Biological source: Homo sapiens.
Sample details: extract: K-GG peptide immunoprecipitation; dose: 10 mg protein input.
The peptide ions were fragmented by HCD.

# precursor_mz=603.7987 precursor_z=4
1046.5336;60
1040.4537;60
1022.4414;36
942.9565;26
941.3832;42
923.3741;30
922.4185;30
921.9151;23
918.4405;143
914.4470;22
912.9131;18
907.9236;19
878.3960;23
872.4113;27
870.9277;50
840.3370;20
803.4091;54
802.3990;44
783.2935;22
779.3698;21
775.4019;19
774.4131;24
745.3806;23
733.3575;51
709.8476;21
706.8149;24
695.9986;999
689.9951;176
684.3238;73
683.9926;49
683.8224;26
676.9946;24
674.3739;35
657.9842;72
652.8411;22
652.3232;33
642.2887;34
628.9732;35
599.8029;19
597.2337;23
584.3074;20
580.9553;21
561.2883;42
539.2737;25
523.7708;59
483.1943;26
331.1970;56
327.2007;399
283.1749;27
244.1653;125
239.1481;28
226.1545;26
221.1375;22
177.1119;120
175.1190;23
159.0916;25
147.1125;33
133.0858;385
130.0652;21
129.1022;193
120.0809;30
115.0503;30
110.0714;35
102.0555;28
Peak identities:
- y1 +K, 147.1125
- y2 +P, 244.1653
- y3 +S, 331.1970
- y5 +TE, 561.2883
- y6 +L, 674.3739
- y7 +E, 803.4091
- y8 +D, 918.4405
- y9 +K, 1046.5336
- y9(2+), 523.7708
- y13(2+), 745.3806
- y14(2+) +N, 802.3990
- y15(2+) +H, 870.9277
- y15(3+), 580.9553
- y16(2+) +S, 914.4470
- y17(2+) +G, 942.9565
- y17(3+), 628.9732
- y18(3+) +S, 657.9842
- y19(3+) +G, 676.9946
- y20(3+) +G, 695.9986
- y1-18, 129.1022
- y2-18, 226.1545
- internal GG, 115.0503
- E immonium, 102.0555
- H immonium, 110.0714
- W immonium, 159.0916
Possible identities: {"[Acetyl]-KRGGSGSHNWGTVKDELTESPK": 0.90}
Share of listed intensity explained: 52% | Protein match: SERPINE1 mRNA-binding protein 1 (SERBP1, Q8NC51) | Residues the ladder does not order: K1-R2, W10-V13, T18-E19